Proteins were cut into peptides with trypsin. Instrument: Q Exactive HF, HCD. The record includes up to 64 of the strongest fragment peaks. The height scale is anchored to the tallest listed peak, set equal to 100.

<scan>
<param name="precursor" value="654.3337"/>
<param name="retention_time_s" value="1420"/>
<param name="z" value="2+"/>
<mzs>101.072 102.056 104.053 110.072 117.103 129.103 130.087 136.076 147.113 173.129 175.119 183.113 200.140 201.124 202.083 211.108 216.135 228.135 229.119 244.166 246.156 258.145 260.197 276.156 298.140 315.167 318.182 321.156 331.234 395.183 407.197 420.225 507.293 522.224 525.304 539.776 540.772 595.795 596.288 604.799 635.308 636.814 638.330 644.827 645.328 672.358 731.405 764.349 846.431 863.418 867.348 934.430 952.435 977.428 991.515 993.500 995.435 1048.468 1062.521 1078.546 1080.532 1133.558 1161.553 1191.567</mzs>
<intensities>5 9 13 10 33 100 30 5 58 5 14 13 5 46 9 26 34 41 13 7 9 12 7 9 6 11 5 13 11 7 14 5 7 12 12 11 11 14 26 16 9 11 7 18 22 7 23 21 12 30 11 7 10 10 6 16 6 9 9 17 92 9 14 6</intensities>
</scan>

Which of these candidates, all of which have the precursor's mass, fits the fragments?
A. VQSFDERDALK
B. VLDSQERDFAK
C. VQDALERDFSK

Answer: A

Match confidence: 0.99
Peak assignments: 129.103 y1-H2O+, 1080.532 y9+, 147.113 y1+, 228.135 b2+, 130.087 y1-NH3+, 596.288 y10-NH3++, 211.108 b2-NH3+, 731.405 y6+, 645.328 precursor-H2O++, 604.799 y10++, 993.500 y8+, 595.795 y10-H2O++, 1161.553 b10+, 846.431 y7+, 331.234 y3+, 315.167 b3+, 540.772 y9++, 977.428 b8+, 1062.521 y9-H2O+, 1048.468 b9+, 1133.558 a10+, 102.056 immonium E, 260.197 y2+, 1191.567 y10-NH3+, 298.140 b3-NH3+, 200.140 a2+, 101.072 immonium Q